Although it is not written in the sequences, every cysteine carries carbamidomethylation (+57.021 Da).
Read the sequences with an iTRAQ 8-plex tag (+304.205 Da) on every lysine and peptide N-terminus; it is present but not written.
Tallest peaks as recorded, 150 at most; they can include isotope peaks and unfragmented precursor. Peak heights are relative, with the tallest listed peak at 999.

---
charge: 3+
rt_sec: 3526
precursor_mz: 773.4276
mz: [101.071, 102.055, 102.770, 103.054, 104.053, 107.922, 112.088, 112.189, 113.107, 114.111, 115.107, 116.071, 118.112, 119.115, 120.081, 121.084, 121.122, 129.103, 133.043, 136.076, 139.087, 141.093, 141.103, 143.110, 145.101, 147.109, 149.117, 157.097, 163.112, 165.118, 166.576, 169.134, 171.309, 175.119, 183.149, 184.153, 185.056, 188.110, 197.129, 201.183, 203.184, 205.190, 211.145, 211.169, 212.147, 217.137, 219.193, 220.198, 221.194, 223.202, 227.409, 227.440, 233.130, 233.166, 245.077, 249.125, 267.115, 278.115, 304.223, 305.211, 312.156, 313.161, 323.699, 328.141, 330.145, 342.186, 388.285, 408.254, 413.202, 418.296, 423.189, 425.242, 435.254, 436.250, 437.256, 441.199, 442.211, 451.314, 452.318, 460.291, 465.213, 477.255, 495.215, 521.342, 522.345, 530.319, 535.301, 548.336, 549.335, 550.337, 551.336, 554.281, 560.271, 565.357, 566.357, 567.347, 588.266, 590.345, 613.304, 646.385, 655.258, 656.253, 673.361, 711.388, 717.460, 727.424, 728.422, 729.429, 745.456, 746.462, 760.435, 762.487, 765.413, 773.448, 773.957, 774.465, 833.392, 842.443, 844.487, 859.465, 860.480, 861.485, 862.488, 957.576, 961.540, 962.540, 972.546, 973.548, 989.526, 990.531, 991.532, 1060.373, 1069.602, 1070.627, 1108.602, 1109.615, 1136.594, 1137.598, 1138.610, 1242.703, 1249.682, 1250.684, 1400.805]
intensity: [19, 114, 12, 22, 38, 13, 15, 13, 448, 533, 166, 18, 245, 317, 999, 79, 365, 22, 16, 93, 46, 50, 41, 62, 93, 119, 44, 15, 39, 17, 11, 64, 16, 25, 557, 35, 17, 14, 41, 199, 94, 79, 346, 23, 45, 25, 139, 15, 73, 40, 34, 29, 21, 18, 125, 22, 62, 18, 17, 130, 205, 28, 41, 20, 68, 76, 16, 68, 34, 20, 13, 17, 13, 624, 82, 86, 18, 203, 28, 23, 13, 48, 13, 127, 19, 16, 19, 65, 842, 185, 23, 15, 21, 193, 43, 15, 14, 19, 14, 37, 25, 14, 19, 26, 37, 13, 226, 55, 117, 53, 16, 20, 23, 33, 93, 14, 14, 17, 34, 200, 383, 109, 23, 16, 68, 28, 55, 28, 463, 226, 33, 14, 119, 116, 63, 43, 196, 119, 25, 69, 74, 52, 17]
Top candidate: MLPVDEFLPIMYNK (0.99)
Modified residues: only the fixed ones; Chemical formula: C94[13C]14H172N22[15N]2O27S2; Calculated monoisotopic mass: 2317.2676 Da; Matched intensity: 71%; Cleavages seen: 13 of 13; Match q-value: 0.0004; Residues whose order the peaks leave open: none
Peak identities: 451.31 y1, 565.36 y2, 728.42 y3, 859.47 y4, 972.55 y5, 1069.60 y6, 535.30 y6^2, 436.25 b1, 549.34 b2, 646.39 b3, 745.46 b4, 860.48 b5, 989.53 b6, 1136.59 b7, 1249.68 b8, 548.34 y2-NH3, 711.39 y3-NH3, 842.44 y4-NH3, 408.25 a1, 521.34 a2, 717.46 a4, 1108.60 a7, 169.13 int(PV-CO), 183.15 int(LP-CO), 197.13 int(PV), 211.15 int(LP), 245.08 int(DE), 312.16 int(PVD), 342.19 int(PIM), 441.20 int(PVDE), 588.27 int(PVDEF), 102.06 immonium E, 104.05 immonium M, 136.08 immonium Y, 305.21 tag ion, 113.11 tag reporter, 114.11 tag reporter, 115.11 tag reporter, 118.11 tag reporter, 119.12 tag reporter, 121.12 tag reporter, 184.15 int(LP-CO) iso1, 212.15 int(LP) iso1, 313.16 int(PVD) iso1, 437.26 b1 iso1, 452.32 y1 iso1, 522.35 a2 iso1, 550.34 b2 iso1, 551.34 b2 iso2, 566.36 y2 iso1, 729.43 y3 iso1, 746.46 b4 iso1, 861.49 b5 iso1, 862.49 b5 iso2, 973.55 y5 iso1, 990.53 b6 iso1, 991.53 b6 iso2, 1137.60 b7 iso1, 1138.61 b7 iso2, 1250.68 b8 iso1

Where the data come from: Species sampled: Capra hircus. Experimental condition: strain: Anhui white goat; material: ovary; itraq mix: prepubertal and pubertal ovaries. The digest was prepared with trypsin. Note that the instrument was Q Exactive HF.